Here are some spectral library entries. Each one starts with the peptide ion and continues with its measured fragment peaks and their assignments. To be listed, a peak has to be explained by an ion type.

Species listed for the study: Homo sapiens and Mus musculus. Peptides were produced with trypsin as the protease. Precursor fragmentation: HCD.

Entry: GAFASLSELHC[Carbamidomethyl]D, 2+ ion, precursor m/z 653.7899
101.071	11	a2
102.055	6	Imm-E
110.072	27	Imm-H
120.081	100	Imm-F
129.066	5	b2
133.043	4	Imm-C(cam)
276.134	28	b3
294.075	8	y2
431.134	27	y3
467.224	5	int SELH
544.216	7	y4
760.291	17	y6
960.410	17	y8
1031.445	9	y9
Probability: 99%

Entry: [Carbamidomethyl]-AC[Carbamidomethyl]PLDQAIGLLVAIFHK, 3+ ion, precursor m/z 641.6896
101.071	100	a1
110.072	31	Imm-H
120.081	31	Imm-F
129.102	15	y1-18
130.086	11	y1-17
133.043	35	Imm-C(cam)
143.118	10	int IG-28
147.113	12	y1
171.113	11	int IG
183.149	39	int PL-28
211.144	22	int PL
261.102	43	a2
266.161	21	y2-18
284.171	41	y2
284.198	12	int IGL
285.134	19	int FH
289.096	53	b2
315.130	18	int DQA
326.171	43	int PLD
428.213	9	int LDQA
431.239	37	y3
454.229	37	int PLDQ
499.233	8	b4
525.267	56	int PLDQA
544.324	23	y4
614.259	15	b5
615.361	49	y5
638.346	17	int PLDQAI
714.430	51	y6
742.315	17	b6
809.467	10	y15-17^2
813.354	35	b7
817.985	27	y15^2
827.513	39	y7
983.459	13	b9
997.617	74	y9
1110.704	23	y10
1181.742	13	y11
1424.833	13	y13
Probability: 85%

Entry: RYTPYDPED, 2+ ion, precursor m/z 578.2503
102.055	8	Imm-E
112.087	2	Imm-R-17
134.045	10	y1
136.076	4	Imm-Y
185.092	6	int DP-28
199.107	24	int TP
213.087	6	int DP
227.102	40	int PE
233.128	2	int PY-28
245.076	16	y2-18
261.124	2	int PY
263.087	6	y2
303.145	4	b2-17
320.171	4	b2
342.129	15	y3-18
360.139	35	y3
376.150	12	int PYD
393.225	6	a3
421.219	20	b3
475.167	2	y4
653.340	14	a5
681.334	15	b5
778.352	4	b6-18
779.335	8	b6-17
796.361	100	b6
893.416	2	b7
994.455	2	a8
1022.454	2	b8
Probability: 99%